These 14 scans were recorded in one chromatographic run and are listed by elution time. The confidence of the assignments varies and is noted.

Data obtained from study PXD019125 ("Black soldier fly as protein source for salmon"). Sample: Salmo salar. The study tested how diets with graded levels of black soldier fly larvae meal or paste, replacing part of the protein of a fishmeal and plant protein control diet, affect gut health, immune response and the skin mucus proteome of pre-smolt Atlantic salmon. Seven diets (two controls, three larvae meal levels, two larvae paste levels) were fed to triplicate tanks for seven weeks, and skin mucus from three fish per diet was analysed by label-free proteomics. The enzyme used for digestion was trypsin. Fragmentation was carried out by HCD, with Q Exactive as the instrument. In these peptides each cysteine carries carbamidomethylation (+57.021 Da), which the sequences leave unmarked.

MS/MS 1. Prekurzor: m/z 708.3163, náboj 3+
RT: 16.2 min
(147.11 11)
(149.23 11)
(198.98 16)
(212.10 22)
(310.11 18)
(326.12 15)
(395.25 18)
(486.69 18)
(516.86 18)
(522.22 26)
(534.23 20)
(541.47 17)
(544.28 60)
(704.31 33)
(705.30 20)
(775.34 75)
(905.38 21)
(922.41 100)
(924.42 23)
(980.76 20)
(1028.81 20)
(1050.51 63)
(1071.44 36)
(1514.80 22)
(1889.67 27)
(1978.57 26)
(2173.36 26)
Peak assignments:
- y1, 147.11
- y5, 544.28
- y6, 704.31
- y7, 775.34
- y8, 922.41
- y9, 1050.51
- b8²⁺, 486.69
- b9, 1071.44
- y8-NH3, 905.38
- internal PN, 212.10
Candidate peptides:
  KDGHMECNVKFACGPNEK via the M+2 peak [0.90]

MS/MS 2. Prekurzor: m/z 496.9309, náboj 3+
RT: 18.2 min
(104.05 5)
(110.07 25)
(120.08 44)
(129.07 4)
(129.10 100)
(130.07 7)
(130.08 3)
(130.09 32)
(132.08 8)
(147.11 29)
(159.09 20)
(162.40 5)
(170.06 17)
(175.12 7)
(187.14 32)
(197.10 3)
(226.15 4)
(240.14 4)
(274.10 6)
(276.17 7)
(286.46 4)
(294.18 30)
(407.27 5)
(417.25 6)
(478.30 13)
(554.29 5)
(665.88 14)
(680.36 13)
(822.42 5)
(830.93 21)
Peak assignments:
- y1, 147.11
- y2, 294.18
- y3, 407.27
- y4, 478.30
- y6, 680.36
- b2, 276.17
- y1-H2O, 129.10
- y1-NH3, 130.09
- internal SDA, 274.10
- Imm-F, 120.08
Candidate peptides:
  KFKESSTSDALFK via the M+1 peak [0.99]

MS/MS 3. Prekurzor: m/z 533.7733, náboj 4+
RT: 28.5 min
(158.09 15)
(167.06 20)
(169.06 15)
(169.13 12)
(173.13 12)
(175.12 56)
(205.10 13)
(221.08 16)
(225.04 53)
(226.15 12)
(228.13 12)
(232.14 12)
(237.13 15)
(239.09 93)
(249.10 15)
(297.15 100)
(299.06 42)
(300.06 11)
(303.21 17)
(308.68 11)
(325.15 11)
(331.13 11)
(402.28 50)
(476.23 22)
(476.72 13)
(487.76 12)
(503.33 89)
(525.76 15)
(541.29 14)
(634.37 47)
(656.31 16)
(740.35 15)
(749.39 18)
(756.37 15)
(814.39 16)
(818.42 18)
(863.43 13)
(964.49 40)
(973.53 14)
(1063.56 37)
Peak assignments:
- y1, 175.12
- y2, 303.21
- y3, 402.28
- y4, 503.33
- y5, 634.37
- y6, 749.39
- y7, 863.43
- y8, 964.49
- y9, 1063.56
- y5-H2O²⁺, 308.68
- b2-NH3, 169.06
- b4-NH3, 325.15
- b9-H2O, 814.39
- b10-H2O²⁺, 476.23
- b10-NH3²⁺, 476.72
- b11-H2O²⁺, 525.76
- b15-H2O²⁺, 740.35
- a2, 158.09
- internal GF, 205.10
- internal GVA, 228.13
- internal HV, 237.13
Candidate peptides:
  QGGVASGFQHVVTNDMTVKR via the M+1 peak [0.90]

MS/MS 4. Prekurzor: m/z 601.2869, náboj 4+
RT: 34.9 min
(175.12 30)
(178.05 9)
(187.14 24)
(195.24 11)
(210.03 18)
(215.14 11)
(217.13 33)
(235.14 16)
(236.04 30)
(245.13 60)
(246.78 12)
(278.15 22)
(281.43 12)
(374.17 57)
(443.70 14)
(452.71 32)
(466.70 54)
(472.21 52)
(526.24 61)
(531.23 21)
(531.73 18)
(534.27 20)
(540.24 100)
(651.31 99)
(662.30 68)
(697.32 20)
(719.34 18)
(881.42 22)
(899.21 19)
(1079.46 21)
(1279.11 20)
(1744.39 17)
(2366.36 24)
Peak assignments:
- y2, 278.15
- y5, 651.31
- b7²⁺, 466.70
- b8, 1079.46
- b8²⁺, 540.24
- b10²⁺, 662.30
- b8-H2O²⁺, 531.23
- b8-NH3²⁺, 531.73
- internal PFE, 374.17
Candidate peptides:
  EEREHNHFPFIQGQPFEMK via the M+2 peak [0.90]

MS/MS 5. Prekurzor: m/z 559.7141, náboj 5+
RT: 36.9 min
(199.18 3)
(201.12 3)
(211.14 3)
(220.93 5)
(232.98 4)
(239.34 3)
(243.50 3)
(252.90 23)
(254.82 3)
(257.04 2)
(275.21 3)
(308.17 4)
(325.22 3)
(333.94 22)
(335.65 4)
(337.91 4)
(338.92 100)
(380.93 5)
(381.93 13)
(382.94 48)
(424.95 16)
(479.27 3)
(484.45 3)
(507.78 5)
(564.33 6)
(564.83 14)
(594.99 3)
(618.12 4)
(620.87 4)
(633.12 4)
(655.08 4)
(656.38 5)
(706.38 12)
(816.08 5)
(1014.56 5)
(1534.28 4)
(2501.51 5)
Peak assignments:
- y2, 275.21
- y8²⁺, 479.27
- y9, 1014.56
- y9²⁺, 507.78
- y10²⁺, 564.33
- y11²⁺, 620.87
- y12²⁺, 656.38
- b13²⁺, 706.38
- b4-NH3²⁺, 211.14
- y10²⁺ 13C, 564.83
Candidate peptides:
  KPIVQLSKAEDSDAALLGHMMIVAKK via the M+1 peak [0.90]

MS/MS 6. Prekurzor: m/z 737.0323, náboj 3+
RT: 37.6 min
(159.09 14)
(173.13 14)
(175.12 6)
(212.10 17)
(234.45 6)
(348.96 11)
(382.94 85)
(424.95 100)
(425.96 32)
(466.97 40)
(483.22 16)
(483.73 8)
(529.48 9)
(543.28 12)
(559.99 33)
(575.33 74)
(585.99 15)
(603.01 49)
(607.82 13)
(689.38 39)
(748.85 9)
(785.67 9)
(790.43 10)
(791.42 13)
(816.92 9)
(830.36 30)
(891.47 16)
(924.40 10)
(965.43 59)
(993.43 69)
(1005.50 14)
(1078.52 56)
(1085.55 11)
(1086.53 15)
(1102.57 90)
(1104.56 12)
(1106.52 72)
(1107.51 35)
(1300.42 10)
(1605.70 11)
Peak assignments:
- y1, 175.12
- y5, 575.33
- y6, 689.38
- y7, 790.43
- y8, 891.47
- y10, 1102.57
- b7, 830.36
- b8, 993.43
- b9, 1106.52
- y10-NH3, 1085.55
- y10-NH3²⁺, 543.28
- a2, 173.13
- a8, 965.43
- a9, 1078.52
- y7 13C, 791.42
Candidate peptides:
  SIEDRDNYLPNTTNPVFGR via the M+1 peak [0.90]

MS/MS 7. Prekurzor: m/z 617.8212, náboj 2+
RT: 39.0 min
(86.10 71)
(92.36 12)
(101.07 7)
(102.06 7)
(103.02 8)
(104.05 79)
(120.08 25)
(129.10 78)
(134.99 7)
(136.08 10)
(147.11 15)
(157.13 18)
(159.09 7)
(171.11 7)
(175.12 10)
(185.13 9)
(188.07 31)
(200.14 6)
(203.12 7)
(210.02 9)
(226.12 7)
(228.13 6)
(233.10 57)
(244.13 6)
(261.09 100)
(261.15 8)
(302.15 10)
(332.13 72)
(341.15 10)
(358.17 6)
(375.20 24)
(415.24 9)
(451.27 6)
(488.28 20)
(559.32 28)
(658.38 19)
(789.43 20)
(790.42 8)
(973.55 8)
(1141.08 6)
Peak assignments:
- y1, 147.11
- y2, 261.15
- y3, 375.20
- y4, 488.28
- y5, 559.32
- y6, 658.38
- y7, 789.43
- y9, 973.55
- b2, 261.09
- b3, 332.13
- y1-H2O, 129.10
- y2-NH3, 244.13
- y3-NH3, 358.17
- a2, 233.10
- internal AL-CO, 157.13
- internal VA, 171.11
- internal AL, 185.13
- internal LN-CO, 200.14
- internal LN, 228.13
- internal MVA, 302.15
- internal ALMV, 415.24
- Imm-L/I, 86.10
- Imm-E, 102.06
- Imm-M, 104.05
Candidate peptides:
  MEALMVALNNK via the M+1 peak [0.99]

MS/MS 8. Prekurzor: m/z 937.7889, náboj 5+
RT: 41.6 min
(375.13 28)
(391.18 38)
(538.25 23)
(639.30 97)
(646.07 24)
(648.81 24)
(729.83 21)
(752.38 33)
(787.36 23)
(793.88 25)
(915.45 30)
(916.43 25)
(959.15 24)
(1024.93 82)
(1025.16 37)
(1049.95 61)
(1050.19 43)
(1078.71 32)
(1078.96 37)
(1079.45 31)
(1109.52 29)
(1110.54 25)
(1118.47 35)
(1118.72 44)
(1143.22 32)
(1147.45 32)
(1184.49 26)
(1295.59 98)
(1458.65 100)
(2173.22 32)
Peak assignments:
- y3, 391.18
- y4, 538.25
- y5, 639.30
- y6, 752.38
- y7, 915.45
- y9, 1109.52
- y11, 1295.59
- y12, 1458.65
- y12²⁺, 729.83
- b3, 375.13
Candidate peptides:
  VDCNTCTCNDRQWQCTTHLCDGVCAIYGEGHYITFDEK via the M+1 peak [0.55]

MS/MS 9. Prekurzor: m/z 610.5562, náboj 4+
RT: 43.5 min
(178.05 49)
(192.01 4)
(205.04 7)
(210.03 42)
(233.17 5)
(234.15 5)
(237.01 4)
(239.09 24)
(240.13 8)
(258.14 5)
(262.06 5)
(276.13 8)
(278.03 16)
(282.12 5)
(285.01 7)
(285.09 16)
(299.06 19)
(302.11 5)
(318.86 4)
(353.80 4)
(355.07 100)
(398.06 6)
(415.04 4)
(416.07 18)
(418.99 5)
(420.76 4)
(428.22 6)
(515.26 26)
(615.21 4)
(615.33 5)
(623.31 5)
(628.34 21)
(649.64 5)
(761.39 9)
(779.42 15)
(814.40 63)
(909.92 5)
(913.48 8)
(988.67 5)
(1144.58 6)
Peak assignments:
- y2, 234.15
- y4, 428.22
- y5, 515.26
- y6, 628.34
- y8, 814.40
- y9, 913.48
- y12, 1144.58
- y13²⁺, 623.31
- b2, 258.14
- b7, 779.42
- b2-H2O, 240.13
- b7-H2O, 761.39
- internal FGA, 276.13
- internal SGH, 282.12
Candidate peptides:
  EKFGAVFLWDTGSSVGEISGHSK via the M+1 peak [0.90]

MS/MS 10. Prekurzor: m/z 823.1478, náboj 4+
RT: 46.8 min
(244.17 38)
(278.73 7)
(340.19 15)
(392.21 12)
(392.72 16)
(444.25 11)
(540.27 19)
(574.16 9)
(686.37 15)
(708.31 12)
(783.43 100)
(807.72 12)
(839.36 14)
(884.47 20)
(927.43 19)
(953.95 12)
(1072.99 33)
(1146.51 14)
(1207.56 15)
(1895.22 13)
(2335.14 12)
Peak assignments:
- y2, 244.17
- y4, 444.25
- y6, 686.37
- y7, 783.43
- y7²⁺, 392.21
- y8, 884.47
- b6, 708.31
- b7, 839.36
- b19²⁺, 1072.99
- b20²⁺, 1146.51
- internal PLE, 340.19
- internal PLEEA, 540.27
- y7²⁺ 13C, 392.72
Candidate peptides:
  VDKSDYMVGSYGPRPAEYEFLTPLEEAPK via the M+1 peak [0.90]

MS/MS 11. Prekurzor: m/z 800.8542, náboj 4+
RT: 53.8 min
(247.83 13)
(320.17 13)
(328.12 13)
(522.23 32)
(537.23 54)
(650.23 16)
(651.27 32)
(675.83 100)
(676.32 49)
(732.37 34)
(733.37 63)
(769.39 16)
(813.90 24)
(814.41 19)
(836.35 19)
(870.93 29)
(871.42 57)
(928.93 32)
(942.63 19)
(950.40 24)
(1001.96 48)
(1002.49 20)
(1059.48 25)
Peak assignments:
- y4, 537.23
- y11²⁺, 675.83
- y12²⁺, 732.37
- y13²⁺, 813.90
- y14²⁺, 870.93
- y16²⁺, 1001.96
- y17²⁺, 1059.48
- b2, 320.17
- b4, 522.23
- b5, 651.27
- b7, 836.35
- b8, 950.40
- y8-H2O, 1002.49
Candidate peptides:
  RYSDEQGNMDFDNYIGCLVRLDAMCR via the M+2 peak [0.90]

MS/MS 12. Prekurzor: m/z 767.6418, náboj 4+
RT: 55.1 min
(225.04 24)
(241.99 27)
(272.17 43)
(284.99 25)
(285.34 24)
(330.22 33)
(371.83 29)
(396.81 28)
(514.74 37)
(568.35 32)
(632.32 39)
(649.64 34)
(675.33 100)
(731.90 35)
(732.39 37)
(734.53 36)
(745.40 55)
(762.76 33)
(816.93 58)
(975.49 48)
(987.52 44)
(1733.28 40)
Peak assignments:
- y2, 272.17
- y5, 632.32
- y6, 745.40
- y8, 987.52
- b12²⁺, 675.33
- b15²⁺, 816.93
Candidate peptides:
  FRGFGGVRIEDDIAVTASGMELLTCVPR via the M+1 peak [0.60]

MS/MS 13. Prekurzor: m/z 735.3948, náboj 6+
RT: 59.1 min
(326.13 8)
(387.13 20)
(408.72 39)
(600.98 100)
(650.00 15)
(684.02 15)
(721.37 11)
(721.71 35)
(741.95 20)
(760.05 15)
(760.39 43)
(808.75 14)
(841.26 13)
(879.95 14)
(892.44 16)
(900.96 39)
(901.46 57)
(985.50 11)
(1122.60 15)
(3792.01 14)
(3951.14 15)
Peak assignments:
- y6²⁺, 408.72
- y15²⁺, 900.96
- y15³⁺, 600.98
- y16³⁺, 650.00
- y18³⁺, 721.37
- y20³⁺, 808.75
- b13²⁺, 741.95
- b19²⁺, 1122.60
- y15-NH3²⁺, 892.44
- internal PCE, 387.13
- y15²⁺ 13C, 901.46
Candidate peptides:
  LKTLLVERPLTFAPCELFDLTFPGGFMLRPEVREEQR via the M+2 peak [0.60]

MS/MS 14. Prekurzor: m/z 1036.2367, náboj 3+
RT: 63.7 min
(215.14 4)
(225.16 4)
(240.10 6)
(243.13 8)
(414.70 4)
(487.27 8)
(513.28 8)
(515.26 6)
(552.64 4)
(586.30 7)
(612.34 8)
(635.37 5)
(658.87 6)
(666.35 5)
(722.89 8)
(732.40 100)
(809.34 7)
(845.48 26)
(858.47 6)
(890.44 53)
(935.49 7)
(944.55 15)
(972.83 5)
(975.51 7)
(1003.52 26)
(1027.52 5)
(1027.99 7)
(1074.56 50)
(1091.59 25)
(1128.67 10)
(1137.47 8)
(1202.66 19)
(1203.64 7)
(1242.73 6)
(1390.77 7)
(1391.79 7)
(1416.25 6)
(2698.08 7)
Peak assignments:
- y8, 732.40
- y9, 845.48
- y10, 944.55
- y12, 1128.67
- y14, 1390.77
- b5, 513.28
- b6, 612.34
- b8, 890.44
- b9, 1003.52
- b10, 1074.56
- b11, 1202.66
- b13²⁺, 722.89
- b16²⁺, 858.47
- internal LE-CO, 215.14
- internal LE, 243.13
- internal PGGFGV, 515.26
Candidate peptides:
  IARGDVYDLAKLEVTAFDALVIPGGFGVAK via the M+1 peak [0.90]